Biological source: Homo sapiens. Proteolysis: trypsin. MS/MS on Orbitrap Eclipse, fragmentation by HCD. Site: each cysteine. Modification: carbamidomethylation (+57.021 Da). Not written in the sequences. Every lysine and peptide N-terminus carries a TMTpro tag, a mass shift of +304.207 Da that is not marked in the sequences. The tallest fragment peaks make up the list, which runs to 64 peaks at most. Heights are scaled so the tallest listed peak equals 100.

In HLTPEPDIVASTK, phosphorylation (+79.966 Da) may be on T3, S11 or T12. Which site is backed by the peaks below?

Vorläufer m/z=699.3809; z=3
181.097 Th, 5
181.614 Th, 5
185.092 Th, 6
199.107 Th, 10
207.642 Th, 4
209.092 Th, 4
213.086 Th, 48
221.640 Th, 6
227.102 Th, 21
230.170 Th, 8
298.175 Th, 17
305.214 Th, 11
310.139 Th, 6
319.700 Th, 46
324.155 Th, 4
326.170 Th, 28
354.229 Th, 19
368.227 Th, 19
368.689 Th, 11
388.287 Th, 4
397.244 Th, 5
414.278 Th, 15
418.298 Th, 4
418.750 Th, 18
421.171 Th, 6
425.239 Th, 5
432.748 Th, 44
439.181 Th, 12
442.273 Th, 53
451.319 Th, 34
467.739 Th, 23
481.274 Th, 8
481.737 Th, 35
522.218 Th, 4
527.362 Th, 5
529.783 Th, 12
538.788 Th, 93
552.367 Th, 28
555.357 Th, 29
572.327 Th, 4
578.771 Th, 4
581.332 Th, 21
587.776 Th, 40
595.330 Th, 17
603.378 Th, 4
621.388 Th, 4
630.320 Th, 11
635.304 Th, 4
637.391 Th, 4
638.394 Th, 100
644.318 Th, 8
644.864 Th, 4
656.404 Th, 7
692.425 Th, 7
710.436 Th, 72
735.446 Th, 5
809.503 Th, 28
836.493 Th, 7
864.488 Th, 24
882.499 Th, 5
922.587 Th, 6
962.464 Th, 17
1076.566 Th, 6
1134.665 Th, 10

T3 bears the modification, and the peptide is HLT(ph)PEPDIVASTK. b5++ at 481.737, b7++ at 587.776 and y4+ at 710.436: consistent with T3, not with S11. Agreement with b5++ at 481.737, b7++ at 587.776 and y4+ at 710.436 is found for T3 but not for T12.

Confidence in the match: very high
Assigned peaks: 185.092 = PD-CO internal | 199.107 = PE-CO internal | 209.092 = PE-H2O internal | 213.086 = PD internal | 221.640 = b1++ | 227.102 = PE internal | 305.214 = whole tag | 319.700 = b3-H3PO4++ | 324.155 = PEP internal | 326.170 = PDI internal | 368.227 = b4-H3PO4++ | 368.689 = b3++ | 414.278 = a1+ | 425.239 = PDIV internal | 432.748 = b5-H3PO4++ | 439.181 = PEPD internal | 442.273 = b1+ | 451.319 = y1+ | 481.274 = b6-H3PO4++ | 481.737 = b5++ | 527.362 = a2+ | 538.788 = b7-H3PO4++ | 552.367 = y2+ | 555.357 = b2+ | 578.771 = b7-H2O++ | 587.776 = b7++ | 595.330 = b8-H3PO4++ | 621.388 = y3-H2O+ | 638.394 = b3-H3PO4+ | 644.318 = b8++ | 644.864 = b9-H3PO4++ | 692.425 = y4-H2O+ | 710.436 = y4+ | 735.446 = b4-H3PO4+ | 809.503 = y5+ | 864.488 = b5-H3PO4+ | 922.587 = y6+ | 962.464 = b5+ | 1076.566 = b7-H3PO4+ | 1134.665 = y8+